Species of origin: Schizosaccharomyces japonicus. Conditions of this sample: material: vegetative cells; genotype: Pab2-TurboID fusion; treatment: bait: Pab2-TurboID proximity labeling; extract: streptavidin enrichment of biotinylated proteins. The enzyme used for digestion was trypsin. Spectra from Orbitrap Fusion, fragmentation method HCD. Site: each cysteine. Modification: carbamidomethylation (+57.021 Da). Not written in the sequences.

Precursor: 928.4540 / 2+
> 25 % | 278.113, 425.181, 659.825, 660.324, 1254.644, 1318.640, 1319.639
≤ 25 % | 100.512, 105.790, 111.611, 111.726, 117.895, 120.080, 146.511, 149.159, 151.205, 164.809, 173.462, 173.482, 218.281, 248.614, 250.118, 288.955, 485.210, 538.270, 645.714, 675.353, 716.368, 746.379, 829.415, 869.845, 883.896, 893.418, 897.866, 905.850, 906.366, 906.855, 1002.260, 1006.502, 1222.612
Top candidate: NYFLPTNIM[Oxidation]ANADVTR 0.90
Calculated monoisotopic mass: 1854.8934 Da | Mass error: +0.0 ppm | Bond coverage: 7 of 15 | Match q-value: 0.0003 | Protein match: 60S ribosomal protein L2 (rpl4, T0TB34) | Location: 276-291 | Protein's organism: Schizosaccharomyces japonicus | Precursor neutral mass: 1854.893 Da | Order not shown by the fragments: N1-Y2, P5-N7, N11-R16
Matched peaks: 120.080 immonium F, 250.118 a2+, 278.113 b2+, 425.181 b3+, 538.270 b4+, 659.825 y12++, 660.324 y12++ 13C, 675.353 y6+, 716.368 y13++, 746.379 y7+, 829.415 y8-CH4SO+, 893.418 y8+, 1006.502 y9+, 1254.644 y12-CH4SO+, 1318.640 y12+, 1319.639 y12+ 13C